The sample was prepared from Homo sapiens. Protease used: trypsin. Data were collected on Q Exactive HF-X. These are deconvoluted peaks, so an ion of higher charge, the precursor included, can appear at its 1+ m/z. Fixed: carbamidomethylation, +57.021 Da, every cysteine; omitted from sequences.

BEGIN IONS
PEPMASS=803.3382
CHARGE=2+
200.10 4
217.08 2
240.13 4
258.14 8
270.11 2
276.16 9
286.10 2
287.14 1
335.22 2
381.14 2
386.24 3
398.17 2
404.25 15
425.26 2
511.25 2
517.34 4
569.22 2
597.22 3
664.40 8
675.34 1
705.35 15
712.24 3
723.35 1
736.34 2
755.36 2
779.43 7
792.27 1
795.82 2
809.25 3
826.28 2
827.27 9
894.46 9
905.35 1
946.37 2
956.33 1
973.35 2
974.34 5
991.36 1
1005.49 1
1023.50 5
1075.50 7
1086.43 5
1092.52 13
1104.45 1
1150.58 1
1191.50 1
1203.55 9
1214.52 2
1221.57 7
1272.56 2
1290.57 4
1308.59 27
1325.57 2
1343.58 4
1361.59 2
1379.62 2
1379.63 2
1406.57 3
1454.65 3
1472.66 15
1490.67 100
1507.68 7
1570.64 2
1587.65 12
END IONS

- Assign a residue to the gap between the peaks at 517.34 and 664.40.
  Gap of 147.06 observed, consistent with residue mass 147.07 for phenylalanine (F).

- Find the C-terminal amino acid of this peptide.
  It is lysine (K).

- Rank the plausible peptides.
  QASES(+79.97)EDDFIKEK (almost certain)

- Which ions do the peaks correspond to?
  1308.59 = y11-H3PO4, 404.25 = y3, 1092.52 = y9-H3PO4, 276.16 = y2, 894.46 = y7, 258.14 = y2-H2O, 664.40 = y5, 1221.57 = y10-H3PO4, 779.43 = y6, 1023.50 = y8, 517.34 = y4, 200.10 = b2, 386.24 = y3-H2O, 1406.57 = y11, 270.11 = b3-NH3, 1361.59 = b12-H3PO4, 1379.63 = y12-H3PO4, 398.17 = b4-H2O, 1104.45 = b10-H3PO4, 991.36 = b9-H3PO4, 1005.49 = y8-H2O, 287.14 = b3

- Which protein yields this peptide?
  Ubinuclein-1 (UBN1, Q9NPG3), residues 171 to 183.

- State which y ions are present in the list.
  y2, y3, y4, y5, y6, y7, y8 and y11.